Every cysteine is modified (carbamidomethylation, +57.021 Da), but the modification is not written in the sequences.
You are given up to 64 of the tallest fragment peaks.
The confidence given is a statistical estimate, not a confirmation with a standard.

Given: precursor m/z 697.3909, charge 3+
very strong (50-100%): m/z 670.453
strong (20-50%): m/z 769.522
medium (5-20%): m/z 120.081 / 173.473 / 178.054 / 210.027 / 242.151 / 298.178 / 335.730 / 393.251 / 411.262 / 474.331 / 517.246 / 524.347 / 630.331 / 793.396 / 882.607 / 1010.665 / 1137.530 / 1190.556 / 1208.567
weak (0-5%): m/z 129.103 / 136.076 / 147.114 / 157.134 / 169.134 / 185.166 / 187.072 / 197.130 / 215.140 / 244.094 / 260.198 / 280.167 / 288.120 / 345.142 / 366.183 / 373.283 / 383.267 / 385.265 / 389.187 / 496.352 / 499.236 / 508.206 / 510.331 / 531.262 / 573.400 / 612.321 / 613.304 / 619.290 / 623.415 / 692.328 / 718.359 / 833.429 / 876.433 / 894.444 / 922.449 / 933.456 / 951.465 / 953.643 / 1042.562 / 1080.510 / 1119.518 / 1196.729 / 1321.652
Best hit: VGMTQIYTGEGALVPVTLIK [secure, 99%]
Mods: none
Monoisotopic mass: 2089.1493 Da
Precursor mass error: +0.7 ppm
Matched intensity: 83%
Order not fixed by the main ion series: V1-T4
Annotation: 129.103 = a2, 136.076 = imm Y, 147.114 = y1, 169.134 = internal VP-28, 187.072 = internal GE, 197.130 = internal VP, 215.140 = internal TL, 242.151 = internal QI, 244.094 = internal GEG, 260.198 = y2, 280.167 = internal PVT-18, 288.120 = internal TGE, 298.178 = internal PVT, 335.730 = y6^2, 345.142 = internal TGEG, 373.283 = y3, 385.265 = y7^2, 389.187 = b4, 411.262 = internal PVTL, 474.331 = y4, 499.236 = b5-18, 517.246 = b5, 524.347 = internal PVTLI, 573.400 = y5, 612.321 = b6-18, 613.304 = b6-17, 630.331 = b6, 670.453 = y6, 769.522 = y7, 793.396 = b7, 876.433 = b8-18, 882.607 = y8, 894.444 = b8, 933.456 = b9-18, 951.465 = b9, 953.643 = y9, 1010.665 = y10, 1080.510 = b10, 1119.518 = b11-18, 1137.530 = b11, 1190.556 = b12-18, 1196.729 = y12, 1208.567 = b12, 1321.652 = b13

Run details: Species: Candidatus Kuenenia stuttgartensis. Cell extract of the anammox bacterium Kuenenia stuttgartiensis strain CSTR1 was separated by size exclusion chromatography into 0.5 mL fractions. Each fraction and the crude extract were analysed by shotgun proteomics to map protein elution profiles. Sample details: run type: fraction series; strain: CSTR1; material: cell extract; extract: size exclusion fraction F4 (0.5 mL); fraction: F4. The digesting enzyme was trypsin. Acquired on Orbitrap Fusion with HCD.